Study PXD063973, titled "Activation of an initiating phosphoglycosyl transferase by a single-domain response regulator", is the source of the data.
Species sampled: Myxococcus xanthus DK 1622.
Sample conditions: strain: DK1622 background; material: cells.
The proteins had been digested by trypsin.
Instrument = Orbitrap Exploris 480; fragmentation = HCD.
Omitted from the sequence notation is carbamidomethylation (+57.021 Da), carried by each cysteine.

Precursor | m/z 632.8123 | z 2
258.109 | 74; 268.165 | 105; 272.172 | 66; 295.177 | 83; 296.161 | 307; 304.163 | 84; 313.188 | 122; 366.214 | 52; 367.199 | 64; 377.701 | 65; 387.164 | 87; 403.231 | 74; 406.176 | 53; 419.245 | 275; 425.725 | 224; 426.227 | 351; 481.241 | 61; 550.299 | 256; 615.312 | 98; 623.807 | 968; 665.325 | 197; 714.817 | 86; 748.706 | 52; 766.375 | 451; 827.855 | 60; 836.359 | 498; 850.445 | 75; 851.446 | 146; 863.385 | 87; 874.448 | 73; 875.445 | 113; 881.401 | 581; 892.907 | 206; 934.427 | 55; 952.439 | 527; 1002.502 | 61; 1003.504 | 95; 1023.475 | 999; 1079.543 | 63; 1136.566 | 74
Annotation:
mz,ion
304.163,y2 +ER
403.231,y3 +V
550.299,y4 +F
665.325,y5 +D
766.375,y6 +T
881.401,y7 +D
952.439,y8 +A
1023.475,y9 +A
1136.566,y10 +L
313.188,b3 +QLA
863.385,y7-H2O
934.427,y8-H2O
295.177,b3-H2O
296.161,b3-NH3
366.214,b4-H2O
367.199,b4-NH3
481.241,b5-H2O
623.807,precursor-H2O 2+
258.109,internal-AAD
Call: QLAADTDFVER - high
Modified residues: none
Calculated mass: 1263.6095 Da
Explained intensity: 64%
Bond coverage: 9 of 10
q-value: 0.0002
Protein's organism: Myxococcus xanthus
Measured neutral mass: 1263.610 Da
Peptide ends: one end was not made by the enzyme